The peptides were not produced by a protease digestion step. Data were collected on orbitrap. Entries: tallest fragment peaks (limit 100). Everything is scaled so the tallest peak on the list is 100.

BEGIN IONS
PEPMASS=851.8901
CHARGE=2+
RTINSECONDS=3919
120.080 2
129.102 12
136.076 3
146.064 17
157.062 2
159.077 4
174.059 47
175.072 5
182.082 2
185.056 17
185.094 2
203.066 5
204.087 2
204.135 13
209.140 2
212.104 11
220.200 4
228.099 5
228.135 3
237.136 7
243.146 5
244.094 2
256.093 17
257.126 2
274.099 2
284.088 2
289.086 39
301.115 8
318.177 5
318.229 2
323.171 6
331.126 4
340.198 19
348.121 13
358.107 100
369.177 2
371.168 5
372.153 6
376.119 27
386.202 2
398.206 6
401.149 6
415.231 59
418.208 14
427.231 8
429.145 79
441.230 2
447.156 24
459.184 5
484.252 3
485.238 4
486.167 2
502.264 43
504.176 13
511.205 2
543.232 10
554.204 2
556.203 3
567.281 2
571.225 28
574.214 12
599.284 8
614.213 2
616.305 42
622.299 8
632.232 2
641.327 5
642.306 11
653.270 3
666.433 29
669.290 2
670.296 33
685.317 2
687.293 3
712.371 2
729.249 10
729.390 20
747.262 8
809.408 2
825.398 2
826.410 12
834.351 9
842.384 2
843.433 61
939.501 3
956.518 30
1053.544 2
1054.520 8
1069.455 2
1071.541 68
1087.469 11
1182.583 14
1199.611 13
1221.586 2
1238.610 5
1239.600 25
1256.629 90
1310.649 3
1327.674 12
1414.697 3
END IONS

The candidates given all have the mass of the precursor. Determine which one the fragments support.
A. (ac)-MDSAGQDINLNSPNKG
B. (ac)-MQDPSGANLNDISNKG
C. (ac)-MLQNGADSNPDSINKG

Choose A, (ac)-MDSAGQDINLNSPNKG. Matches (b and y ions) = 21 for A, 3 for B and 3 for C.

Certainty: 99%
Ion assignments:
y2 +KG: 204.135
y3 +N: 318.177
y4 +P: 415.231
y5 +S: 502.264
y6 +N: 616.305
y7 +L: 729.390
y8 +N: 843.433
y9 +I: 956.518
y10 +D: 1071.541
y11 +Q: 1199.611
y12 +G: 1256.629
y13 +A: 1327.674
y14 +S: 1414.697
b1 +(ac)-M: 174.059
b2 +D: 289.086
b3 +S: 376.119
b4 +A: 447.156
b5 +G: 504.176
b6 +Q: 632.232
b7 +D: 747.262
b10 +INL: 1087.469
y4-NH3: 398.206
y5-H2O: 484.252
y5-NH3: 485.238
y6-NH3: 599.284
y7-NH3: 712.371
y8-NH3: 826.410
y9-NH3: 939.501
y10-H2O: 1053.544
y10-NH3: 1054.520
y11-NH3: 1182.583
y12-H2O: 1238.610
y12-NH3: 1239.600
y13-NH3: 1310.649
b3-H2O: 358.107
b4-H2O: 429.145
b5-H2O: 486.167
b7-H2O: 729.249
b10-H2O: 1069.455
a1: 146.064
a3: 348.121
int. SA: 159.077
int. DS-CO: 175.072
int. DS-H2O: 185.056
int. SP: 185.094
int. DS: 203.066
int. PN: 212.104
int. IN: 228.135
int. NK: 243.146
int. QD: 244.094
int. AGQ: 257.126
int. GQD: 301.115
int. DSAG: 331.126
int. PNK: 340.198
int. AGQD: 372.153
int. SPNK: 427.231